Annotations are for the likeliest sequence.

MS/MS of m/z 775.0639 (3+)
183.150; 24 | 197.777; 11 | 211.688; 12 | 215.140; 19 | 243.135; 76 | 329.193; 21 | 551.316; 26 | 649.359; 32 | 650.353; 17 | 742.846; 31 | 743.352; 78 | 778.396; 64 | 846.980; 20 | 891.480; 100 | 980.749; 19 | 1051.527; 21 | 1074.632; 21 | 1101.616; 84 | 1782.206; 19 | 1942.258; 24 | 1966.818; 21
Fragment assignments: 649.359 y6 | 778.396 y7 | 891.480 y8 | 1101.616 y10 | 551.316 y10^2 | 243.135 b2 | 215.140 a2
Peptide matches:
* LEVFLC(cam)C(cam)ATQPIIESSTNIK, probability 90%
Modified residues: carbamidomethylation on C6 and carbamidomethylation on C7
Elemental formula: C101H167N25O33S2
Theoretical neutral mass: 2322.1600 Da
Intensity explained: 54%
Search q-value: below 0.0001
Protein: Protein XRP2 (Rp2, Q9EPK2)
Taxon: Mus musculus

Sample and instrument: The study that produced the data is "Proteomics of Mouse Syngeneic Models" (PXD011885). Sample from Mus musculus. Ten commonly used mouse syngeneic tumor models were characterised by proteomics, alongside genomics and transcriptomics, to compare them with human tumors for immuno-oncology model selection. Cells grown in vitro and tumors grown in immunocompetent strain-matched mice were split into membrane-enriched and soluble fractions. These runs are membrane fractions, one per model. Conditions of this sample: strain: A20; tumor type: B cell lymphoma; extract: membrane-enriched fraction. Cleavage enzyme: trypsin. Run on Q Exactive, fragmented with HCD.